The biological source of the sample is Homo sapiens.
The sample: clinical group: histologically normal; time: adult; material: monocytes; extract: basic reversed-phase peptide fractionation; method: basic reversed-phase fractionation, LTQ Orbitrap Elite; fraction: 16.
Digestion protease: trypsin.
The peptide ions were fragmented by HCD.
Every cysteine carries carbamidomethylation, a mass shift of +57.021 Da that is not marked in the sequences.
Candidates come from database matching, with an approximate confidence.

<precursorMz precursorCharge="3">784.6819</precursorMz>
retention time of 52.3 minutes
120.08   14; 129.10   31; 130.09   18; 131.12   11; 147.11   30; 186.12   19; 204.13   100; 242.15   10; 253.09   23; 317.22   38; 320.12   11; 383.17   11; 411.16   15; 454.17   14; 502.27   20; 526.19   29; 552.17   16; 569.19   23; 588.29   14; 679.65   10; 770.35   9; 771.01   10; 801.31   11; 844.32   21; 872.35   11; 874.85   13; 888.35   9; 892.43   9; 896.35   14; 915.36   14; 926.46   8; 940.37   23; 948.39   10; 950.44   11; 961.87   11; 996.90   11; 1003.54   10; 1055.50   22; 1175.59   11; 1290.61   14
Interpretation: [+43.0058]-SGEHDFGAAFDGDGDRNMILGK [99%]
Modifications: carbamylation on the N-terminus
Elemental formula: C98H146N30O36S
Calculated mass: 2351.0237 Da
Precursor mass error: +0.1 ppm
Cleavages seen: 12 of 21
From protein: Phosphoglucomutase-1 (PGM1, P36871)
Neutral mass: 2351.024 Da
Residues the ladder does not order: S1-H4, F6-A8, G12-D13, G14-N17
Marked peaks:
ion	m/z
y1 +K	147.11
y2 +G	204.13
y3 +L	317.22
y9	1003.54
y9++	502.27
y11 +GD	1175.59
y11++	588.29
y12 +D	1290.61
y17++	892.43
b4	454.17
b5 +D	569.19
b8 +FGA	844.32
b9 +A	915.36
b17++	896.35
b18++ +M	961.87
y1-H2O	129.10
y1-NH3	130.09
y2-H2O	186.12
int. HD	253.09
int. DFG	320.12
immonium F	120.08